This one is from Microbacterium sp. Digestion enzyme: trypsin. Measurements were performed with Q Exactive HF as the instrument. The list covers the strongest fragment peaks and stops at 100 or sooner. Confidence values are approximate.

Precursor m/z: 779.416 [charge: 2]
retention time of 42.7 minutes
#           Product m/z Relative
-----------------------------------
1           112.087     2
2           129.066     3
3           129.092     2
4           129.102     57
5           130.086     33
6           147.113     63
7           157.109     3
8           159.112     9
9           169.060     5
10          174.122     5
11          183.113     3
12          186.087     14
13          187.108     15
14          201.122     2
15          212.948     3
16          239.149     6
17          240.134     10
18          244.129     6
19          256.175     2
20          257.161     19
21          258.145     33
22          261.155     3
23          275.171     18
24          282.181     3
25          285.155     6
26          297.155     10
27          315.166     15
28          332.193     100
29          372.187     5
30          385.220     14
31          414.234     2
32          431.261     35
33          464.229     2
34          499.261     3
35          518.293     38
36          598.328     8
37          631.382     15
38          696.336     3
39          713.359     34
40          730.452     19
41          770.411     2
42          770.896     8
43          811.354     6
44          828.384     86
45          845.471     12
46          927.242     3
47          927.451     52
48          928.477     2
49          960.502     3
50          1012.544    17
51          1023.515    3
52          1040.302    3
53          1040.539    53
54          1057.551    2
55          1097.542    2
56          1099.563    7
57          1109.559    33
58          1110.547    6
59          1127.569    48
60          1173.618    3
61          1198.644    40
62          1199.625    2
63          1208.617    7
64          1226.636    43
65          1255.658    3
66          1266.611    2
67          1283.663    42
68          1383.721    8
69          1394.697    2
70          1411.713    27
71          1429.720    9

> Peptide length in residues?
14 amino acid residues.

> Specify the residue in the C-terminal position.
Residue: lysine (K).

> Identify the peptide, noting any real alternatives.
RVENVDDVLSVGQK
Assignment confidence: high
Could also be: n/a

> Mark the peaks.
332.193 y3
828.384 b7
147.113 y1
129.102 y1-H2O
1040.539 b9
927.451 b8
1127.569 b10
1226.636 b11
1283.663 b12
1198.644 a11
518.293 y5
431.261 y4
713.359 b6
130.086 y1-NH3
1109.559 b10-H2O
258.145 y2-NH3
1411.713 b13
730.452 y7
257.161 y2-H2O
275.171 y2
1012.544 a9
315.166 y3-NH3
631.382 y6
187.108 int SV
385.220 b3
186.087 int GQ
845.471 y8
159.112 int SV-CO
1383.721 y13-H2O
598.328 b5
770.896 precursor-NH3 2+
1208.617 b11-H2O
285.155 int VGQ
1110.547 b10-NH3
239.149 b2-NH3
811.354 b7-NH3
244.129 int SVG
372.187 int SVGQ
1173.618 y11
960.502 y9
1023.515 b9-NH3
499.261 b4
183.113 int LS-H2O
1255.658 a12
696.336 b6-NH3
256.175 b2
1394.697 b13-NH3
770.411 precursor-H2O 2+
112.087 immonium R-NH3
414.234 y4-NH3
201.122 int LS
464.229 b8 2+

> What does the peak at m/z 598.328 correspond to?
Ion: b5. m/z: 598.328. Corresponds to the first 5 residues (RVENV), charge 1+.

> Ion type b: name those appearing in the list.
b2, b3, b4, b5, b6, b7, b8, b9, b10, b11, b12 and b13.